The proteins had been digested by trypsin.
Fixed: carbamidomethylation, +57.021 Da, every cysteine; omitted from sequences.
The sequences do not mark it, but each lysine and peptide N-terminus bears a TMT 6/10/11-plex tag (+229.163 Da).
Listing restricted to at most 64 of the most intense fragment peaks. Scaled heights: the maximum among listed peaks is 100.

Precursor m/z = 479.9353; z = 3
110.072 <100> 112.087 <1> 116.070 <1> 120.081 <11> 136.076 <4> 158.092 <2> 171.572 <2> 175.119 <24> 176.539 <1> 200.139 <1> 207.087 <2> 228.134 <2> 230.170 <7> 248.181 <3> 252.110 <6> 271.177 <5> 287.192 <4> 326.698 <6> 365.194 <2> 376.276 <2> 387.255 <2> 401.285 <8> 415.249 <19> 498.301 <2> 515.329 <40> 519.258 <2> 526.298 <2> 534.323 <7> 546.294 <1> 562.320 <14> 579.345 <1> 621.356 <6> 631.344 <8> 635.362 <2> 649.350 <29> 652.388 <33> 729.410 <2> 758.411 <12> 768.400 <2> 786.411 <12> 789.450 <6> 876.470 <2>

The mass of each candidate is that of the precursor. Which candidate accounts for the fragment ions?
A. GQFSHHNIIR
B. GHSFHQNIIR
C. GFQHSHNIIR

Option A: GQFSHHNIIR.

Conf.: 99%
Ion assignments: imm(H) 110.072, y4 515.329, y5 652.388, b4 649.350, y1 175.119, b2 415.249, b3 562.320, b5 786.411, a5 758.411, imm(F) 120.081, b4-H2O 631.344, y3 401.285, a3 534.323, whole tag 230.170, y6 789.450, int. HN 252.110, y5(2+) 326.698, a4 621.356, y2-NH3 271.177, b1 287.192, int. HNI 365.194, y1-NH3 158.092, int. NI 228.134, b5-H2O 768.400, a2 387.255, y4-NH3 498.301, b7(2+) 519.258, y5-NH3 635.362, int. NI-CO 200.139, imm(R-NH3) 112.087